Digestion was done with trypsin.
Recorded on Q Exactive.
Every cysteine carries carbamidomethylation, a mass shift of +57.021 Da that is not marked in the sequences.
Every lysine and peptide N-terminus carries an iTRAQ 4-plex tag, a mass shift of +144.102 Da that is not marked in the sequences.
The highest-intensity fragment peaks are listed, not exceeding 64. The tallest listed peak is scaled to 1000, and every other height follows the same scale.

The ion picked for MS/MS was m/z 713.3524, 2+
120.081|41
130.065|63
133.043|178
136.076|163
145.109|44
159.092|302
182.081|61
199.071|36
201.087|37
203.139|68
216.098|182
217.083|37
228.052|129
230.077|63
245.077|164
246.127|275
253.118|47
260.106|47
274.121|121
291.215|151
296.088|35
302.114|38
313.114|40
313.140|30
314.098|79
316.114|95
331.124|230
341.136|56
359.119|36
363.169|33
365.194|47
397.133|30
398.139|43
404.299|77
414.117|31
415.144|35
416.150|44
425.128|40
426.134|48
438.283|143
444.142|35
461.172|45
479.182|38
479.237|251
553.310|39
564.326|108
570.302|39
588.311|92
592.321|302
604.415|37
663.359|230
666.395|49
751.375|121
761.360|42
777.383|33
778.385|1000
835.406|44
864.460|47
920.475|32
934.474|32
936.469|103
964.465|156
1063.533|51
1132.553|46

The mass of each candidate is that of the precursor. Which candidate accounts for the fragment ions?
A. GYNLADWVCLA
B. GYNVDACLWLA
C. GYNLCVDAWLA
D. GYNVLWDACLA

Answer A: GYNLADWVCLA.

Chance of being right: 99%
Peak assignments:
133.043,immonium C(cam)
136.076,immonium Y
145.109,tag ion
159.092,immonium W
203.139,y2
246.127,int. CL-CO
260.106,int. VC
274.121,int. CL
302.114,int. DW
363.169,y3
365.194,b2
479.237,b3
564.326,a4
592.321,b4
663.359,b5
761.360,b6-NH3
778.385,b6
936.469,a7
964.465,b7
1063.533,b8